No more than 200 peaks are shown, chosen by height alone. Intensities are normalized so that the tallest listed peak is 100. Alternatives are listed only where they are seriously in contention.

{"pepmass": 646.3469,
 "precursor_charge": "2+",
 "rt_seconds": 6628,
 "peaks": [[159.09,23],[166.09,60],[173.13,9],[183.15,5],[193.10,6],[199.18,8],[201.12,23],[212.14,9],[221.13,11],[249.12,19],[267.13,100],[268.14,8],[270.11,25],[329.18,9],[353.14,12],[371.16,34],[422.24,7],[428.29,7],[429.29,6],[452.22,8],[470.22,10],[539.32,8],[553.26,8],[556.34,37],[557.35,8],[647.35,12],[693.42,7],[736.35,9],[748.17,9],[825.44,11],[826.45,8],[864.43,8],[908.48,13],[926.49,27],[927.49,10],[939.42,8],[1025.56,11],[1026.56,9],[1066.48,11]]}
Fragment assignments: 166.09 y1 +F, 267.13 y2 +T, 736.35 y7, 864.43 y8 +Q, 428.29 b4, 556.34 b5 +Q, 825.44 b8 +PGD, 926.49 b9 +T, 1025.56 b10 +V, 249.12 y2-H2O, 539.32 b5-NH3, 908.48 b9-H2O, 173.13 internal VT-CO, 201.12 internal VT, 270.11 internal PGD, 329.18 internal TVQ, 371.16 internal PGDT, 470.22 internal PGDTV, 268.14 y2 isotope, 557.35 b5 isotope, 826.45 b8 isotope, 927.49 b9 isotope, 1026.56 b10 isotope
Ranking: {"KVTVQPGDTVTF": "99%"}
Calculated mass: 1290.6820 Da
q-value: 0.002
Observed mass: 1290.679 Da
Termini: one end was not made by the enzyme
Residues the ladder does not order: K1-V4, P6-D8

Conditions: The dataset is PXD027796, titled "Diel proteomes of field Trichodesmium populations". The sample: organism: Trichodesmium; material: colonies of mixed morphology; setting: open ocean surface, subtropical Atlantic; extract: SDS protein extract, tryptic digest. Proteins were subjected to digestion with trypsin. What were the spectra measured on? Q Exactive HF.